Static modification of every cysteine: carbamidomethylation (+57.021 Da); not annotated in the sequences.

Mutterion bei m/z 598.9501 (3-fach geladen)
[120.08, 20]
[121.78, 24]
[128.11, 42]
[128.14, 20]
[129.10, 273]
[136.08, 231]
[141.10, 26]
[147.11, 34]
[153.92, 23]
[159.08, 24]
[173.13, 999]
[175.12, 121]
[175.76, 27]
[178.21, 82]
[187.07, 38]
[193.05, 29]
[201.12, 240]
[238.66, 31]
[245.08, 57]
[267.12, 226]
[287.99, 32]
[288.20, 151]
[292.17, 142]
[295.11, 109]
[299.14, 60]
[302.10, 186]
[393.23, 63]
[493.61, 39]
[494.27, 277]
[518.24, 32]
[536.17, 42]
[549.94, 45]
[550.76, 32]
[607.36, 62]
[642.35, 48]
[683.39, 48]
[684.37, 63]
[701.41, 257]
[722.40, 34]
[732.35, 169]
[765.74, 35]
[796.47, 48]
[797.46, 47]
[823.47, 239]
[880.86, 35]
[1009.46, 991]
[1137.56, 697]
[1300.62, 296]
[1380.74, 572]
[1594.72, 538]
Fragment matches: 120.08 (immonium F); 136.08 (immonium Y); 173.13 (a2); 175.12 (y1); 201.12 (b2); 267.12 (internal MY-CO); 292.17 (internal YK); 295.11 (internal MY); 393.23 (y3); 494.27 (y4); 607.36 (y5); 732.35 (y12^2); 1009.46 (y9); 1137.56 (y10); 1300.62 (y11); 1594.72 (y13)
Peptide: SIMYYKGDDDITFAR (confident)
Chemical formula: C80H119N19O26S; Precursor mass error: -0.5 ppm; Backbone bonds with an ion: 9 of 14; Protein: DNA polymerase (LOC113504395, A0A7E5WQL6); Residues: 177-191; Organism: Trichoplusia ni; Neutral mass: 1793.828 Da; Order not shown by the fragments: S1-I2, G7-D10, F13-A14

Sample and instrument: Species in the dataset: Spodoptera frugiperda and Trichoplusia ni. The sample: strain: High Five; material: cells; extract: tryptic peptides, high pH reversed-phase prefractionated; method: MaxQuant Andromeda peak list, HCD FTMS. Enzyme: trypsin. Where isotope peaks gave a fragment's charge, it was converted to its singly charged m/z.